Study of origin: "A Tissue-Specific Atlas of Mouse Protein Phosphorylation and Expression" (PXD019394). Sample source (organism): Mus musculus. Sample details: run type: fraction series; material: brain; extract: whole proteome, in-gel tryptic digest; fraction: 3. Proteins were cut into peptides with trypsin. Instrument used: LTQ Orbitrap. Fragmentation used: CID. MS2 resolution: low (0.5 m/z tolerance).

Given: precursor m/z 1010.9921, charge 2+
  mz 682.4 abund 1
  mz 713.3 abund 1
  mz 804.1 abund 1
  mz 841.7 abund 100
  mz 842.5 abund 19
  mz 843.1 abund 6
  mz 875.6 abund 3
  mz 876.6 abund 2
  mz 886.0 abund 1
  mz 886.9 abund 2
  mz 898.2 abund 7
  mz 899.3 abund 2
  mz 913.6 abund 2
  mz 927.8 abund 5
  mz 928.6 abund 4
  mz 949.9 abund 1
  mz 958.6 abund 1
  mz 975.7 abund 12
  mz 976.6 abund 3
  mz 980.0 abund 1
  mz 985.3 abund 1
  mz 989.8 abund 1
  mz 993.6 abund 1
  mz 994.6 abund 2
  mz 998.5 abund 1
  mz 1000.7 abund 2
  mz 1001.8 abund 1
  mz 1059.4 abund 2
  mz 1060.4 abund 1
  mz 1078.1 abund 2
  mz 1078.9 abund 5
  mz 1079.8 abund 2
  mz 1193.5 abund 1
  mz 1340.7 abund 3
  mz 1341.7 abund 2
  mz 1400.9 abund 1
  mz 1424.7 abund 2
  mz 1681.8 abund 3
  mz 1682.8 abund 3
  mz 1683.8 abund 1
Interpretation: LLIPPQEDDYGFDLEEK
Probability: 0.60
Neutral mass: 2019.970 Da
Annotation: 841.7 [y14^2+], 898.2 [y15^2+], 1681.8 [y14], 1682.8 [y14 isotope]